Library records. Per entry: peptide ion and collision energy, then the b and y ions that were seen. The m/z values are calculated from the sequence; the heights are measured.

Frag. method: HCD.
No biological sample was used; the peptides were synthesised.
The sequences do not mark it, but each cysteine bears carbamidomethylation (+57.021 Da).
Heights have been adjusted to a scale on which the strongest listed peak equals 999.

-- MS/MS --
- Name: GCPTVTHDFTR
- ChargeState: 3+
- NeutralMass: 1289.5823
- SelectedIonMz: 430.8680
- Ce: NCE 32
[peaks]
175.119   352 y1
218.059   445 b2
276.167   59 y2
338.164   387 y5++
388.688   446 y6++
423.235   432 y3
438.222   271 y7++
488.746   426 y8++
537.272   647 y9++
538.262   494 y4
675.321   575 y5
776.369   999 y6
875.437   559 y7
976.485   396 y8

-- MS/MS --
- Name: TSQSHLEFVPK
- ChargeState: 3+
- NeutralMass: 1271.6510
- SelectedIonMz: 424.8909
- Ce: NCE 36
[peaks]
122.586   1 y2++
147.113   258 y1
189.087   66 b2
244.166   999 y2
327.664   3 b6++
343.234   35 y3
392.185   4 b7++
435.248   26 y7++
478.764   15 y8++
490.302   20 y4
541.237   17 b5
586.309   26 y10++
619.345   24 y5
654.321   33 b6
732.429   30 y6
783.363   33 b7
930.432   8 b8
956.520   7 y8

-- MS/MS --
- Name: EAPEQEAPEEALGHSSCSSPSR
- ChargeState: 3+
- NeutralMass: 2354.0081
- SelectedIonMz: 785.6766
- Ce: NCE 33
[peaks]
175.119   63 y1
201.087   279 b2
262.151   13 y2
298.140   76 b3
359.204   141 y3
427.182   729 b4
446.236   64 y4
502.714   83 y9++
531.225   60 y10++
533.268   49 y5
555.241   18 b5
587.767   54 y11++
623.286   67 y12++
684.284   30 b6
687.807   91 y13++
693.298   69 y6
752.328   45 y14++
755.321   21 b7
780.331   184 y7
800.855   999 y15++
836.373   393 y16++
867.362   342 y8
900.894   236 y17++
1004.421   187 y9
1061.443   454 y10
1174.527   185 y11
1245.564   159 y12
1374.607   69 y13
1503.649   32 y14
1600.702   272 y15
1671.739   31 y16

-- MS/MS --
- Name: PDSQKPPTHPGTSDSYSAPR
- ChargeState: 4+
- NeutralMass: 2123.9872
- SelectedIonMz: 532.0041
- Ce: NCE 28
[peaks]
136.589   11 y2++
172.108   10 y3++
175.119   43 y1
213.087   56 b2
215.624   42 y4++
272.172   170 y2
278.640   5 b5++
297.156   55 y5++
300.119   18 b3
327.166   24 b6++
340.672   5 y6++
343.209   206 y3
381.524   15 b11+++
415.207   9 b12+++
426.217   6 b8++
428.178   74 b4
430.241   999 y4
482.560   104 b14+++
494.746   76 b9++
511.571   92 b15+++
523.915   10 y15+++
556.273   117 b5
569.262   43 y11++
571.783   12 b11++
593.304   166 y5
594.936   7 b17+++
622.307   17 b12++
638.310   9 y18+++
665.823   30 b13++
676.652   10 y19+++
680.336   73 y6
688.315   18 y13++
723.336   191 b14++
736.842   15 y14++
766.852   291 b15++
785.368   39 y15++
795.363   25 y7
848.384   38 b16++
851.426   8 b8
882.395   12 y8
983.443   8 y9
988.485   49 b9

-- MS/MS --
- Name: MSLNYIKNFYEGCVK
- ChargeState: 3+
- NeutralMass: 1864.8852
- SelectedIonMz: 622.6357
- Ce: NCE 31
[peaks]
136.075   646 immonium Y
147.113   533 y1
219.080   461 b2
246.181   226 y2
332.164   60 b3
378.173   74 y6++
406.212   75 y3
463.233   606 y4
572.776   344 y9++
592.276   615 y5
609.270   158 b5
629.318   287 y10++
710.850   357 y11++
722.354   79 b6
755.339   525 y6
767.872   739 y12++
824.414   575 y13++
850.449   58 b7
867.930   999 y14++
902.408   213 y7
964.492   76 b8
1016.451   471 y8
1111.560   125 b9
1144.546   329 y9
1257.630   139 y10

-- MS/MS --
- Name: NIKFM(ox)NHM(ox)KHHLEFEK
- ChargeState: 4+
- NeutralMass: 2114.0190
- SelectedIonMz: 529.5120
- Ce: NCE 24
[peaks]
147.113   129 y1
228.134   115 b2
401.708   267 y6++
423.224   348 y3
451.221   70 b7++
451.224   70 y10+++
470.238   52 y7++
484.233   89 b11+++
489.238   22 y11+++
521.927   89 b12+++
524.739   15 b8++
538.250   27 y12+++
552.266   68 y4
587.273   211 y13+++
588.786   17 b9++
607.803   65 y9++
613.964   48 b14+++
629.971   999 y14+++
650.333   17 b5
656.978   324 b15+++
657.316   599 b10++
665.350   78 y5
667.666   140 y15+++
676.332   20 y10++
725.845   21 b11++
802.409   28 y6
880.406   17 y13++

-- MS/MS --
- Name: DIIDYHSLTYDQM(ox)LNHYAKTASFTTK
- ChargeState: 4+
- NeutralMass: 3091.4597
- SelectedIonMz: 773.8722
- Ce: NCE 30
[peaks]
147.113   169 y1
229.118   999 b2
248.160   157 y2
342.202   102 b3
349.208   169 y3
457.229   47 b4
496.277   108 y4
543.608   31 y14+++
559.298   62 y10++
583.309   243 y5
627.828   196 y11++
654.346   187 y6
668.806   46 b11++
678.991   56 y17+++
684.849   207 y12++
741.391   334 y13++
755.393   331 y7
757.352   129 b6
779.379   46 y20+++
814.909   242 y14++
825.065   281 y21+++
844.384   121 b7
878.938   277 y15++
879.420   382 y22+++
883.488   120 y8
917.762   336 y23+++
936.451   390 y16++
954.525   226 y9
955.457   810 y24+++
957.468   56 b8
1017.983   217 y17++
1058.515   147 b9
1068.507   253 y18++
1117.589   166 y10
1125.049   131 y19++
1168.565   391 y20++
1336.606   122 b11

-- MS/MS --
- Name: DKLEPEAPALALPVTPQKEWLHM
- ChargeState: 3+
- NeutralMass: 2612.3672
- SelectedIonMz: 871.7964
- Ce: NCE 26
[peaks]
150.058   26 y1
244.129   117 b2
287.117   169 y2
357.213   136 b3
486.256   449 b4
532.785   95 b10++
534.768   83 y8++
568.303   196 b11++
585.292   51 y9++
624.845   48 b12++
683.353   504 y11++
739.895   93 y12++
783.388   110 b7
916.000   121 y16++
951.478   94 b9
1064.562   999 b10
1064.567   999 y19++
1068.530   170 y8
1129.088   135 y20++
1135.599   150 b11
1164.136   72 b21++
1185.630   109 y21++
1248.683   132 b12
1249.677   70 y22++
1365.698   189 y11

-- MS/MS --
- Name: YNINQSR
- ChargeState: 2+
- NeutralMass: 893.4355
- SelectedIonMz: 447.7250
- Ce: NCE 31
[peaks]
175.119   127 y1
262.151   118 y2
278.114   665 b2
366.193   29 y6++
390.210   215 y3
504.252   919 y4
617.337   999 y5
731.379   569 y6

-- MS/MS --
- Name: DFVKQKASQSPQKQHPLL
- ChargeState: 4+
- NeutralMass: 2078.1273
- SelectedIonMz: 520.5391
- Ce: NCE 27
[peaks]
132.102   184 y1
245.186   61 y2
263.103   162 b2
342.239   334 y3
362.171   32 b3
373.713   19 b6++
409.232   50 b7++
445.246   27 y12+++
452.748   17 b8++
487.944   18 y13+++
516.777   214 b9++
524.301   41 y9++
534.286   22 b14+++
560.293   53 b10++
573.328   174 y15+++
579.973   999 b15+++
606.351   512 y16+++
607.356   61 y5
612.323   87 b16+++
618.325   29 b5
631.846   115 y11++
650.018   125 b17+++
655.374   27 y17+++
667.365   158 y12++
672.849   47 b12++
731.412   36 y13++
735.451   23 y6
795.442   35 y14++

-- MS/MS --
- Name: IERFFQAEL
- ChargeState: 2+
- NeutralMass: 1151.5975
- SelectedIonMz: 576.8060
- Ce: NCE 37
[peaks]
132.102   599 y1
243.134   833 b2
273.655   35 b4++
347.190   42 b5++
399.235   374 b3
411.219   91 b6++
511.259   28 b8++
546.303   193 b4
693.372   535 b5
821.430   999 b6
892.468   530 b7
910.478   105 y7
1021.510   364 b8
1039.521   94 y8